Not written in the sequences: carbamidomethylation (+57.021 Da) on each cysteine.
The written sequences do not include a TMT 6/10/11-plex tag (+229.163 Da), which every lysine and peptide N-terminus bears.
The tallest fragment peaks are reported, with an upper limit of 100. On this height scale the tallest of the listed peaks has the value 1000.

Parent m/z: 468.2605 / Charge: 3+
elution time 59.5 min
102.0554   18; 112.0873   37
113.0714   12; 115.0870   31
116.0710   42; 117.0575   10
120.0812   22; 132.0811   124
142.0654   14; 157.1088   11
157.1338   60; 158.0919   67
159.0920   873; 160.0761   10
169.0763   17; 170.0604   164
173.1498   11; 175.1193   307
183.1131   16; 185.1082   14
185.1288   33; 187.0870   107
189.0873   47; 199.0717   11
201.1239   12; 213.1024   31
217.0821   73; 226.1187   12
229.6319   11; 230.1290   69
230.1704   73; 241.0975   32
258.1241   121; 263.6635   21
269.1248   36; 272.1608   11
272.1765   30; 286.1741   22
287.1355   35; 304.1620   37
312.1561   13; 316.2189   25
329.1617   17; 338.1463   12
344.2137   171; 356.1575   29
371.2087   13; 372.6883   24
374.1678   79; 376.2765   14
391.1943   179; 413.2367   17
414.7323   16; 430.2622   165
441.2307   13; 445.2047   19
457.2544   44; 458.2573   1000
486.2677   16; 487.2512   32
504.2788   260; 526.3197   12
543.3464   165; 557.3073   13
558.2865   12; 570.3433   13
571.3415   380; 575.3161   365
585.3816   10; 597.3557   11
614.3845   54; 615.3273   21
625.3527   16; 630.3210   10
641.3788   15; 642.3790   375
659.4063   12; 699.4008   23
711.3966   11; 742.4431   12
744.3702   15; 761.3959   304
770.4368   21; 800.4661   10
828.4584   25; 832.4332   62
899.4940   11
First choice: NNLAWALSER
Match confidence: firm
Elemental formula: C59[13C]4H100N17[15N]O18
Calculated monoisotopic mass: 1401.7568 Da
Share of listed intensity explained: 84%
Protein match: Hemoglobin subunit alpha-B (LOC109201896, A0A669CMU2)
Residues: 258-267
Taxon: Oreochromis niloticus
Measured neutral mass: 1401.760 Da
Peptide ends: one end was not made by the enzyme
Residues the ladder does not order: none
Peak labels: y1 at 175.1193, y2 at 304.1620, y3 at 391.1943, y4 at 504.2788, y5 at 575.3161, y6 at 761.3959, y7 at 832.4332, b1 at 344.2137, b2 at 458.2573, b3 at 571.3415, b4 at 642.3790, b5 at 828.4584, b6 at 899.4940, y1-H2O at 157.1088, y1-NH3 at 158.0919, y2-NH3 at 287.1355, y3-NH3 at 374.1678, y4-H2O at 486.2677, y4-NH3 at 487.2512, y5-H2O at 557.3073, y5-NH3 at 558.2865, y6-NH3 at 744.3702, y6-NH3²⁺ at 372.6883, b2-NH3 at 441.2307, b4-NH3 at 625.3527, a1 at 316.2189, a2 at 430.2622, a3 at 543.3464, a4 at 614.3845, a5 at 800.4661, int(LA-CO) at 157.1338, int(LS-H2O) at 183.1131, int(LA) at 185.1288, int(SE-CO) at 189.0873, int(SE-H2O) at 199.0717, int(LS) at 201.1239, int(SE) at 217.0821, int(AW-CO) at 230.1290, int(AW) at 258.1241, int(ALS) at 272.1608, int(AWA) at 329.1617, int(LAW) at 371.2087, E immonium at 102.0554, R-NH3 immonium at 112.0873, W immonium at 159.0920, intact tag at 230.1704

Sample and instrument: Organism of origin: Oreochromis niloticus niloticus. Tissue lysis in urea/SDS, reduction, alkylation, trypsin digestion, TMT labelling, pooling, high-pH reversed-phase fractionation, then nanoLC C18 with Q Exactive MS/MS (m/z 350-1300). The sample: fraction: 5. The digesting enzyme was trypsin. Instrument: Q Exactive, HCD.